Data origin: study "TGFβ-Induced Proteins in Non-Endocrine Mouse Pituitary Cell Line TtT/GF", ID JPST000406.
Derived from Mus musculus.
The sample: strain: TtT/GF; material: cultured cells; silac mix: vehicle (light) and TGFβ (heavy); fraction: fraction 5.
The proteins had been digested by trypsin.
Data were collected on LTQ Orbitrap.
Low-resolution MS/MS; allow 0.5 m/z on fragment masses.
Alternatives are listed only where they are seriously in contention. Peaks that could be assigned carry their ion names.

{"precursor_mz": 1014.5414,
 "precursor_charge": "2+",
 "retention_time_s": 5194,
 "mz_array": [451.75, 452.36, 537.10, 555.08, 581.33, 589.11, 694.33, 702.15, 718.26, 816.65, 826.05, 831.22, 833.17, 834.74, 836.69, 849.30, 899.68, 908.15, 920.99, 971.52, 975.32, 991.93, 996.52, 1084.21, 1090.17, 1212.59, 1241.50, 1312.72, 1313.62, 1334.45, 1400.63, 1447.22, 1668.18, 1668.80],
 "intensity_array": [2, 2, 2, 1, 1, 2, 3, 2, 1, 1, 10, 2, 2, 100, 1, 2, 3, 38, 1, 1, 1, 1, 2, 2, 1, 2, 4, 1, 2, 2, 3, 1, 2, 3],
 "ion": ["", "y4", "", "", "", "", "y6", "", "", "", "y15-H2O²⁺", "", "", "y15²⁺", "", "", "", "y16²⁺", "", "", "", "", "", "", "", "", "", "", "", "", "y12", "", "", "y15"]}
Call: VLFPGNSTQYNILEGLEK(+6.02) 99%
PTMs: a heavy SILAC label on K18
Monoisotopic mass: 2027.0671 Da
Bond coverage: 5 of 17
Residues whose order the peaks leave open: V1-L2, P4-N6, S7-I12, L13-E14, G15-K18